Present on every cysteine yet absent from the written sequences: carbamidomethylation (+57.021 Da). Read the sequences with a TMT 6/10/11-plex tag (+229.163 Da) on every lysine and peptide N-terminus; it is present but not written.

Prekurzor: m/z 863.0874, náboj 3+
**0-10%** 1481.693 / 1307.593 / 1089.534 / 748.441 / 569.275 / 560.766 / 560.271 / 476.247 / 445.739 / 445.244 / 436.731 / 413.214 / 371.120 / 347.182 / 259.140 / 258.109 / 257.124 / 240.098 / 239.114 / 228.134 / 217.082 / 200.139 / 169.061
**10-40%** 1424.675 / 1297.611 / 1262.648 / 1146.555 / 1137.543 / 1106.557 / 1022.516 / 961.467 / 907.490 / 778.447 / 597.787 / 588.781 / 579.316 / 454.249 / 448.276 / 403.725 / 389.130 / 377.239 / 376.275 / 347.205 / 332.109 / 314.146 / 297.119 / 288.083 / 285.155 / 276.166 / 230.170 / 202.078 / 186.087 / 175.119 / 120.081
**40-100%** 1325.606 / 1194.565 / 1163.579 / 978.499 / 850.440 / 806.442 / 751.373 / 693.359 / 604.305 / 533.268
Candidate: FAMNLTDDGMVGQQVFAGEATR (99%)
Chemical formula: C108[13C]4H176N29[15N]O36S2
Calculated mass: 2586.2409 Da
Error: -0.2 ppm
Share of listed intensity explained: 86%
Cleavages seen: 21 of 21
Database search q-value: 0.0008
Residues whose order the peaks leave open: none
Labelled peaks:
ion	m/z
y1	175.119
y2	276.166
y3	347.205
y4	476.247
y5	533.268
y6	604.305
y7	751.373
y8	850.440
y9	978.499
y10	1106.557
y11	1163.579
y12	1262.648
b1	377.239
b2	448.276
b3	579.316
b4	693.359
b5	806.442
b6	907.490
b7	1022.516
b8	1137.543
b9	1194.565
b10	1325.606
b11	1424.675
b12	1481.693
y2-NH3	259.140
y9-NH3	961.467
y10-NH3	1089.534
y11-NH3	1146.555
b10-H2O	1307.593
a5	778.447
a10	1297.611
internal-GQ	186.087
internal-NL-CO	200.139
internal-TD	217.082
internal-NL	228.134
internal-AGE-H2O	240.098
internal-QQ	257.124
internal-AGE	258.109
internal-VGQ	285.155
internal-DDG	288.083
internal-GQQ	314.146
internal-TDD	332.109
internal-TDDG	389.130
internal-VGQQ	413.214
Imm-F	120.081
cleaved tag	230.170

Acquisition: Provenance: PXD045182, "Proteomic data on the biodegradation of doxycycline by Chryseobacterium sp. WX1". organism=Chryseobacterium sp. P567. Experimental condition: strain: WX1; material: cells; time: 24 h; medium: doxycycline degradation medium. The protease here was trypsin. Tandem mass spectra were obtained on Orbitrap Exploris 480 by means of HCD fragmentation.